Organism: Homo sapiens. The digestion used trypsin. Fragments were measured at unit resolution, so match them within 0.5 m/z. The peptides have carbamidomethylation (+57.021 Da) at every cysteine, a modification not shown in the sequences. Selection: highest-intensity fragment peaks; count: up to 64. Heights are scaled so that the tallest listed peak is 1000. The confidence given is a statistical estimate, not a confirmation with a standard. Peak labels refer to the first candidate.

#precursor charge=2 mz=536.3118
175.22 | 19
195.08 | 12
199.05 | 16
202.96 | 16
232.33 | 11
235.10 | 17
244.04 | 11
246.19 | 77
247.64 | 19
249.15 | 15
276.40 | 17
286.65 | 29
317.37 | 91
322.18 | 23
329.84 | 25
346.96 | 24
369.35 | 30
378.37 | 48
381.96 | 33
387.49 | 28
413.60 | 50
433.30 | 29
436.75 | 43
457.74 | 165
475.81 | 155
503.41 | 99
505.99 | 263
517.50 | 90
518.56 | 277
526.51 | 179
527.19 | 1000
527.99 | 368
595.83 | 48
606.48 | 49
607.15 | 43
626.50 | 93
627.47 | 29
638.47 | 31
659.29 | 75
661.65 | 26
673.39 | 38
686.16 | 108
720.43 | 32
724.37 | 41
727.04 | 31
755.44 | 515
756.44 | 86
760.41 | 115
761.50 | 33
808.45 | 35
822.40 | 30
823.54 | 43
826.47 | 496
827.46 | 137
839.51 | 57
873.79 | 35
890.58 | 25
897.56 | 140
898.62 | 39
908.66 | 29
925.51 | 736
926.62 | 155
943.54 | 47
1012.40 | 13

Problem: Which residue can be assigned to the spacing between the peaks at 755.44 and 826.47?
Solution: The gap equals 71.03 and corresponds to alanine (A), which has a residue mass of 71.04.

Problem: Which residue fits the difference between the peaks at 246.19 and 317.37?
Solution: Measured gap 71.18 versus residue mass 71.04: a match to alanine (A).

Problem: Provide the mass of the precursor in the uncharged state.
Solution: By the relation M = (m/z − 1.00728) × 2, M is 1070.609 Da.

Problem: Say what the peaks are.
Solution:
y2 246.19
y3 317.37
prec-H2O++ 527.19
b5 626.50
b5 isotope 627.47
b6 755.44
b6 isotope 756.44
y7 760.41
y7 isotope 761.50
b7-H2O 808.45
b7 826.47
b7 isotope 827.46
a8 897.56
b8-NH3 908.66
b8 925.51
b8 isotope 926.62

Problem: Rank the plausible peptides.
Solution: [+42.0106]-RLTVNEAVK
Confidence: strong, 85%

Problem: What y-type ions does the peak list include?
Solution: y2, y3 and y7.

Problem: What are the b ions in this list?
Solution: b5, b6, b7 and b8.